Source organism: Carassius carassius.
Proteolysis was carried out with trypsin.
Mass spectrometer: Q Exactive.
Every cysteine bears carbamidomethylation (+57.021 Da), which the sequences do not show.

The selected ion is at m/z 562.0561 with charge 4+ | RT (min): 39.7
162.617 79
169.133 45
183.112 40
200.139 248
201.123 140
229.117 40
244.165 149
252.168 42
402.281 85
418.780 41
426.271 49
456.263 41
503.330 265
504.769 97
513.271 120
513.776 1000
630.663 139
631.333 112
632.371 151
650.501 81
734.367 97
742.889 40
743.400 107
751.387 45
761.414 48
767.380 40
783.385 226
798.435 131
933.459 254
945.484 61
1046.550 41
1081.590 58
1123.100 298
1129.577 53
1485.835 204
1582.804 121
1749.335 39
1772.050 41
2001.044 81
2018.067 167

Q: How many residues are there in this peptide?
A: The peptide has 19 residues.

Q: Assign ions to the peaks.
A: 402.281 y3; 503.330 y4; 252.168 y4++; 632.371 y5; 761.414 y6; 933.459 y8; 1046.550 y9; 783.385 y13++; 945.484 y16++; 630.663 y16+++; 2018.067 y17; 742.889 b13++; 743.400 y6-H2O; 751.387 y13-CH4SO++; 2001.044 y17-NH3; 200.139 a2; 1123.100 precursor++

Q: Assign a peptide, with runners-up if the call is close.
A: NLKPVKPM[Oxidation]QFLGDEETVRK, almost certain

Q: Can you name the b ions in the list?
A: b13.